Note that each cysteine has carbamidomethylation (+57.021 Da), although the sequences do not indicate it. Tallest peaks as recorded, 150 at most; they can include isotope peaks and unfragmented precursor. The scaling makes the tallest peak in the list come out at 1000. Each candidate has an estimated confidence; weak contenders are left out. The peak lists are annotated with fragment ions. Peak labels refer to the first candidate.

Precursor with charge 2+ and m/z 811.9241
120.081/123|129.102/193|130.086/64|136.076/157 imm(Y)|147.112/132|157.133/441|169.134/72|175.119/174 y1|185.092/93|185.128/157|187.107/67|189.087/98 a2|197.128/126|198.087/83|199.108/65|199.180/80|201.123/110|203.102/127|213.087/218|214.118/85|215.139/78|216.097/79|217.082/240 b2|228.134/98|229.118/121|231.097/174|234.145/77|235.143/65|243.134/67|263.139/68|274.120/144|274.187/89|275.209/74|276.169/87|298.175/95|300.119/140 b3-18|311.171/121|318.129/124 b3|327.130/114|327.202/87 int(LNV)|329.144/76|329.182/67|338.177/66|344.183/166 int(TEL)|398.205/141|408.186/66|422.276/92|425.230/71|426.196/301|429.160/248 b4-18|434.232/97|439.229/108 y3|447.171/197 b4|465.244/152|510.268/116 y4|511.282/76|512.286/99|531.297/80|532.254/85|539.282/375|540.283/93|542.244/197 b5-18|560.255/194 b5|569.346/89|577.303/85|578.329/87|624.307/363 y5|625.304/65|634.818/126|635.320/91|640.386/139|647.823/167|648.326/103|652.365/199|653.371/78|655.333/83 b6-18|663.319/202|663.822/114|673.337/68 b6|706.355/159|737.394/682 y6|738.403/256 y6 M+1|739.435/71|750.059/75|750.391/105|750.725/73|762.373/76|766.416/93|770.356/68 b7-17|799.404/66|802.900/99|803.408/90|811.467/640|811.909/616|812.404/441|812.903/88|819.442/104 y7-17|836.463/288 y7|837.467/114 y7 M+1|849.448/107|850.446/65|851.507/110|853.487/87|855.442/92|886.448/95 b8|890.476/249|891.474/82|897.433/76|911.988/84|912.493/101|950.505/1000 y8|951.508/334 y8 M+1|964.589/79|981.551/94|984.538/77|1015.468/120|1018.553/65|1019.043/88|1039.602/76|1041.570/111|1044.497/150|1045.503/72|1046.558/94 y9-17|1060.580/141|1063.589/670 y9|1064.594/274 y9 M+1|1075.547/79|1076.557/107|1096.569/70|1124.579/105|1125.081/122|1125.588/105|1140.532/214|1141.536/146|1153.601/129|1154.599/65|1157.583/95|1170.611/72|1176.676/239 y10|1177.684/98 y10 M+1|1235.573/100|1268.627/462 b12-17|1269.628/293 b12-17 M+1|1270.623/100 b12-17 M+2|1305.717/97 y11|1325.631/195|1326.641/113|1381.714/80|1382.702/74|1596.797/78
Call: SETELLNVINATYR
ID confidence: 99%
PTMs: none
Formula: C70H115N19O25
Mass error: +1.5 ppm
Share of listed intensity explained: 36%
Neutral mass: 1621.834 Da
Specificity: one end was not made by the enzyme
Residues the ladder does not order: S1-E2, T12-Y13

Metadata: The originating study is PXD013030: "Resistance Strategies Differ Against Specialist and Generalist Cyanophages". Experimental condition: organism: Synechococcus; treatment: cyanophage infection. The digesting enzyme was trypsin. The peptide ions were fragmented by HCD; the mass spectrometer was Q Exactive.